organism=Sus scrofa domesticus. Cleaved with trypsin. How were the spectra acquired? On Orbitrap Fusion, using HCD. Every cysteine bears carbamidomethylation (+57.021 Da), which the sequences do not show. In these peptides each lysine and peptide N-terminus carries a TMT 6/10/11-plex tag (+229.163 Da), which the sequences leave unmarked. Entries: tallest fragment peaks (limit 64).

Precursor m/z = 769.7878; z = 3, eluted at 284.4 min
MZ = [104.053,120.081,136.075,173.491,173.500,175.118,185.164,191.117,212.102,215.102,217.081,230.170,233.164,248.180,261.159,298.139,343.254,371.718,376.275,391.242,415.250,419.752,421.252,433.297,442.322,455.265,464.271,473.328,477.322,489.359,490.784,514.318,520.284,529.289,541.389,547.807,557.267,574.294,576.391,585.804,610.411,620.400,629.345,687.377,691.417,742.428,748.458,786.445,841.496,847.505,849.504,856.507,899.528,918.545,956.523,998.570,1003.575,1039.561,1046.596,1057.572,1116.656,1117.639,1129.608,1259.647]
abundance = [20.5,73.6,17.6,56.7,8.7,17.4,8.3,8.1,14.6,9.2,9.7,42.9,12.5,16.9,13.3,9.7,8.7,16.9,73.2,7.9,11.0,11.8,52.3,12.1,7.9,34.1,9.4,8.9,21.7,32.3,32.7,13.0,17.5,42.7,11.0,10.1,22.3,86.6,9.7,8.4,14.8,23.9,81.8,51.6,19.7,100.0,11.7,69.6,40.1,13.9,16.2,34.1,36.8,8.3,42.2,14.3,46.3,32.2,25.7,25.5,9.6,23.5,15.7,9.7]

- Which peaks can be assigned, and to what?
  y1 (376.275); y2 (489.359); y3 (620.400); y4 (748.458); y5 (849.504); b2 (442.322); b3 (541.389); b8 (856.507); b9 (1003.575); b10 (1116.656); y8-NH3 (1117.639); Imm-M (104.053); Imm-F (120.081); whole tag (230.170)

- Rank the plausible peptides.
  VLVGGGSGFIGTALTQMLK
Est. probability: 0.99
Probable co-eluting peptide: GQVDLVDTMAFLVIPNSTR/3 at m/z 769.08, with y1 (175.118); b2 (415.250); b3 (514.318); y5 (574.294); b4 (629.345); y6 (687.377); b5 (742.428); y7 (786.445); b6 (841.496); y8 (899.528); b7 (956.523); y9 (1046.596); b8 (1057.572); b10 (1259.647)